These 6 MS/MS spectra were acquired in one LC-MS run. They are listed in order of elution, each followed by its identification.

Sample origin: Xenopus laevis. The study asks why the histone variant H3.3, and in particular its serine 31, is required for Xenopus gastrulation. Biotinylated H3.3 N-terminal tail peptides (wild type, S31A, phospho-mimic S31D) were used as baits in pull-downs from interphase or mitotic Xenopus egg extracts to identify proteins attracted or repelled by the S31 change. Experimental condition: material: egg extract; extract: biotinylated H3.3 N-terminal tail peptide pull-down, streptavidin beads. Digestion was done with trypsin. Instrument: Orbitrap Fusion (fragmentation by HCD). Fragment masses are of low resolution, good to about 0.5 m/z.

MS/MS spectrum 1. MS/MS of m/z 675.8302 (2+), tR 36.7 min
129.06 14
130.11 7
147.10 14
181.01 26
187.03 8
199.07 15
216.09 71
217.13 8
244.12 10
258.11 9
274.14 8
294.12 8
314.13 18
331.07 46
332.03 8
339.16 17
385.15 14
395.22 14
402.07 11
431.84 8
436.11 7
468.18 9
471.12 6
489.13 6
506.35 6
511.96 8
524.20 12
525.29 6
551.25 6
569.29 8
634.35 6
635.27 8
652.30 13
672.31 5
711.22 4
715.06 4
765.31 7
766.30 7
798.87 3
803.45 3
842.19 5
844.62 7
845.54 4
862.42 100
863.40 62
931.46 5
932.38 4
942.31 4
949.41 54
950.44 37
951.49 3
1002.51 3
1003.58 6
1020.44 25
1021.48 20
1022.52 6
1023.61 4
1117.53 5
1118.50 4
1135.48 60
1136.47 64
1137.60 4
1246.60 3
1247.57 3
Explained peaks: y1 147.10 | y2 294.12 | y3 395.22 | y4 524.20 | y5 652.30 | y6 765.31 | y7 862.42 | y7 2+ 431.84 | y8 949.41 | y9 1020.44 | y10 1135.48 | b2 216.09 | b3 331.07 | b4 402.07 | b5 489.13 | y1-H2O 129.06 | y5-H2O 634.35 | y5-NH3 635.27 | y8-H2O 931.46 | y9-H2O 1002.51 | y10-H2O 1117.53 | y11-NH3 1246.60 | b2-NH3 199.07 | b3-NH3 314.13 | b4-NH3 385.15 | b5-H2O 471.12 | b6-NH3 569.29 | y4 isotope 525.29 | y7 isotope 863.40 | y8 isotope 950.44 | y9 isotope 1021.48
Proposed peptide: SQDASPLQETFK (0.99)
Molecular formula: C58H91N15O22; Calculated mass: 1349.6463 Da; Error: -0.3 ppm; Measured neutral mass: 1349.646 Da; Order taken from the database: S1-Q2

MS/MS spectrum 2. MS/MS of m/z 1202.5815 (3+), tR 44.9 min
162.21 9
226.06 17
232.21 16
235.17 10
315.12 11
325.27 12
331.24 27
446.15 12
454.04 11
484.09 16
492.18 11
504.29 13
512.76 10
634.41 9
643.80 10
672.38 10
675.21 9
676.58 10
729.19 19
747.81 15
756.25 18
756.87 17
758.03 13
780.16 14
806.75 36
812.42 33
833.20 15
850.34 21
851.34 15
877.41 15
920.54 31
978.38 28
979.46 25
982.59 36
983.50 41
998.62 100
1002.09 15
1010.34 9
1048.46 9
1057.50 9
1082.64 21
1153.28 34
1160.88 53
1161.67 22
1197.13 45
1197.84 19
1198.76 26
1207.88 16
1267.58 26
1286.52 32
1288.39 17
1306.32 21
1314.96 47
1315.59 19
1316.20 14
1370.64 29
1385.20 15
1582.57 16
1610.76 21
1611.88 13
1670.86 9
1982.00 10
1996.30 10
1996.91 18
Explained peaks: y2 232.21 | y3 331.24 | y7 812.42 | y9 982.59 | y11 1267.58 | y11 2+ 634.41 | y18 2+ 998.62 | y21 2+ 1160.88 | y24 2+ 1314.96 | b8 850.34 | b9 978.38 | b12 1286.52 | b12 2+ 643.80 | b14 2+ 756.25 | b15 1610.76 | b10-H2O 1057.50 | a2 235.17 | y4 or b5-H2O 446.15 | b8 isotope 851.34 | b15 isotope 1611.88
Proposed peptide: YVGGSDRDQPPNPQVPASQCNQWVGITHKDVGR (0.90)
Molecular formula: C154H237N49O50S; Calculated mass: 3604.7230 Da; Error: -0.1 ppm; Measured neutral mass: 3604.723 Da; Order taken from the database: Y1-D8, P10-N12, P13-Q14, P16-Q22, W23-V24, G25-I26, T27-D30, G32-R33

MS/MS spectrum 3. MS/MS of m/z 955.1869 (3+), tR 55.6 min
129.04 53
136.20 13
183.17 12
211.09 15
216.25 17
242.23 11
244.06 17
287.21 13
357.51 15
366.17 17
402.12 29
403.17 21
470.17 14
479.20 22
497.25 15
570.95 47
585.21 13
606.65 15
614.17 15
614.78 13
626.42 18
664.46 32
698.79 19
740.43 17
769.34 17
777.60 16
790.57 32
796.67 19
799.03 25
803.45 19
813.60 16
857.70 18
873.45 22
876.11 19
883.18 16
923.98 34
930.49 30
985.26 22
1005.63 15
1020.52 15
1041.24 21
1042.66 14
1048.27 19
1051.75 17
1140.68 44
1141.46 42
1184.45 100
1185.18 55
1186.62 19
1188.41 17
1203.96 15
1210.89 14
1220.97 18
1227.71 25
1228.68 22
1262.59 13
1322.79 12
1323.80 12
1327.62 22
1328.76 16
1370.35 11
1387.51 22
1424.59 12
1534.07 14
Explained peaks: y4 402.12 | y11 1140.68 | y11 2+ 570.95 | y12 1227.71 | y17 2+ 923.98 | y20 2+ 1051.75 | y23 2+ 1184.45 | b3 287.21 | b5 497.25 | b14 1424.59 | b15 2+ 769.34 | y1-H2O 129.04 | y6-NH3 626.42 | y20-H2O 2+ 1042.66 | b4-H2O 366.17 | b5-H2O 479.20 | y9 or b10 930.49 | immonium Y 136.20 | y12 isotope 1228.68
Proposed peptide: ASKPLPPAPASDEYLVSPITGEKIPASK (0.90)
Molecular formula: C130H211N31O41; Calculated mass: 2862.5379 Da; Error: +0.3 ppm; Measured neutral mass: 2862.539 Da; Order taken from the database: A1-K3, P4-L5, P6-A8, P9-S11, D12-Y14, P18-I24, P25-K28

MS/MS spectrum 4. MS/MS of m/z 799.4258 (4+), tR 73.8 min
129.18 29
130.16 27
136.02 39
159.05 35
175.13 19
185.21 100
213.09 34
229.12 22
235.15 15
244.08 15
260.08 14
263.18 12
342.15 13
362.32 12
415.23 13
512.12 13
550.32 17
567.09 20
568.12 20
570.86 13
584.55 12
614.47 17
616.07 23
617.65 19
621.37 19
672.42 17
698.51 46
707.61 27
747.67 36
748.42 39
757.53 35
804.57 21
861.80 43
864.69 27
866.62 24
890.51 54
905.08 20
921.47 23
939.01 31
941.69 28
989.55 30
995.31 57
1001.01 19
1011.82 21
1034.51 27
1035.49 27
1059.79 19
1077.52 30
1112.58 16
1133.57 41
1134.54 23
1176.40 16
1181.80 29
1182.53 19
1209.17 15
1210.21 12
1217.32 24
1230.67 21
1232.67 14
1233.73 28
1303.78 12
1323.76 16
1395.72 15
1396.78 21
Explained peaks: y1 175.13 | y6 757.53 | y8 1034.51 | y9 1133.57 | y10 1232.67 | y11 1395.72 | y11 2+ 698.51 | y13 2+ 804.57 | y14 2+ 861.80 | y17 2+ 1011.82 | y20 2+ 1181.80 | y21 2+ 1217.32 | y26 3+ 995.31 | b2 213.09 | b3 342.15 | b5 512.12 | b12 1230.67 | b12 2+ 616.07 | a2 185.21 | immonium Y 136.02 | immonium W 159.05 | y9 isotope 1134.54
Proposed peptide: LVEGILHAPENGWGNLVYVVNYPKDNKR (0.99)
Molecular formula: C146H224N40O41; Calculated mass: 3193.6673 Da; Error: +2.1 ppm; Measured neutral mass: 3193.674 Da; Order taken from the database: L1-V2, G4-I5, L6-H7, P9-N11, W13-G14, L16-V17, N21-Y22, P23-K27

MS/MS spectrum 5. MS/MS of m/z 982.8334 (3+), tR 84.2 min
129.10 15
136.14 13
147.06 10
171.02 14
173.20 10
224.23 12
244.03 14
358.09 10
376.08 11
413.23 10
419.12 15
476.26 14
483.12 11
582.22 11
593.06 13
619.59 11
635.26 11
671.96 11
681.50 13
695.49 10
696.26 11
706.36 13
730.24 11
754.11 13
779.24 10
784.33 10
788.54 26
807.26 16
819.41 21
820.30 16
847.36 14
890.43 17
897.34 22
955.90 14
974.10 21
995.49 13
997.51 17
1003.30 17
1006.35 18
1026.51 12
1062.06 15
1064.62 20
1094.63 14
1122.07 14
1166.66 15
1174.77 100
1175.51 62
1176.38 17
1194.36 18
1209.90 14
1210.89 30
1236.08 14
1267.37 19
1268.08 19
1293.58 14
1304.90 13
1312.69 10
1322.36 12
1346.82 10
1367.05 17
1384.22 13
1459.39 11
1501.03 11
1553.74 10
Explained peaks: y1 147.06 | y4 419.12 | y6 635.26 | y7 706.36 | y8 819.41 | y9 890.43 | y15 2+ 779.24 | y19 2+ 997.51 | y20 2+ 1062.06 | y22 2+ 1174.77 | y24 2+ 1267.37 | b2 171.02 | b7 696.26 | b12 1293.58 | b18 2+ 955.90 | b20 2+ 1064.62 | y1-H2O 129.10 | b6-NH3 582.22 | b10-H2O 1006.35 | b8-H2O or y23 3+ 807.26
Proposed peptide: VANENAPEQALRPAFLSTFALATDQGSK (0.99)
Molecular formula: C129H204N36O43; Calculated mass: 2945.4883 Da; Error: -3.4 ppm; Measured neutral mass: 2945.478 Da; Order taken from the database: V1-A2, N3-E4, N5-A6, A10-R12, A14-T18, T23-D24, Q25-S27

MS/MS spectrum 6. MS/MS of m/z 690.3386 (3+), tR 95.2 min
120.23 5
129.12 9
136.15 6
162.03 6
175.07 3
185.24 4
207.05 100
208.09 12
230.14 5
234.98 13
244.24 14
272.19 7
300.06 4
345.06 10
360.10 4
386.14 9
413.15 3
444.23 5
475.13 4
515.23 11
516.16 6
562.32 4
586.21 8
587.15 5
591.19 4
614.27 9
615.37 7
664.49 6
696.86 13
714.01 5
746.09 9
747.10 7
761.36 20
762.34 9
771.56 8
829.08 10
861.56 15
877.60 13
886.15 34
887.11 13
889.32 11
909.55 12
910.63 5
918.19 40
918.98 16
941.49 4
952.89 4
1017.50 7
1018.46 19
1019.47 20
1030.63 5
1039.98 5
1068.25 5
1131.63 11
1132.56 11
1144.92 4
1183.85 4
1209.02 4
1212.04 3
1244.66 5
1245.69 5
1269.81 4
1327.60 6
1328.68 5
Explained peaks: y1 175.07 | y2 272.19 | y3 386.14 | y4 515.23 | y5 614.27 | y6 761.36 | y7 889.32 | y8 1018.46 | y9 1131.63 | y10 1244.66 | y11 2+ 696.86 | y12 2+ 746.09 | y15 2+ 918.19 | b2 234.98 | a2 207.05 | y6 isotope 762.34
Proposed peptide: SFNDDVM(ox)LIEKFVENPR (0.99)
Molecular formula: C91H141N23O30S; Calculated mass: 2067.9935 Da; Error: +0.2 ppm; Measured neutral mass: 2067.994 Da; Order taken from the database: S1-F2, N3-D5